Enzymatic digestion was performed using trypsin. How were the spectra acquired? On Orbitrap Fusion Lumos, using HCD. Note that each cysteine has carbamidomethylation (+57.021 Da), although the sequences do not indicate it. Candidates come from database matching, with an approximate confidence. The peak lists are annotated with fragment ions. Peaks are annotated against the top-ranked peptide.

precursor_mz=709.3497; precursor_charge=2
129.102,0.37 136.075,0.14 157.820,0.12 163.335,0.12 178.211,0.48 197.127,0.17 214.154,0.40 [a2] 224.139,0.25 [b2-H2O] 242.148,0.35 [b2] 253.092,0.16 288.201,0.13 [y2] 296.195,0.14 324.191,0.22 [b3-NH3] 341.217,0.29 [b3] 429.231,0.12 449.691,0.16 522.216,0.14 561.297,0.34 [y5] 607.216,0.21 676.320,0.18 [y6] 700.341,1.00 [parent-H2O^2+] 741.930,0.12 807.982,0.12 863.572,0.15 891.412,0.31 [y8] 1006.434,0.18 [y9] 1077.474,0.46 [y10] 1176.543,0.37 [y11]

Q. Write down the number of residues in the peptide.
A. Residues: 13.

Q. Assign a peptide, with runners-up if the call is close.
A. QLVADNTDGSEIR
Probability: 99%

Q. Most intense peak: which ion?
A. m/z 700.341 is labelled parent-H2O^2+, which refers to the whole peptide after loss of water.

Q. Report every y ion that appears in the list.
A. y2, y5, y6, y8, y9, y10 and y11.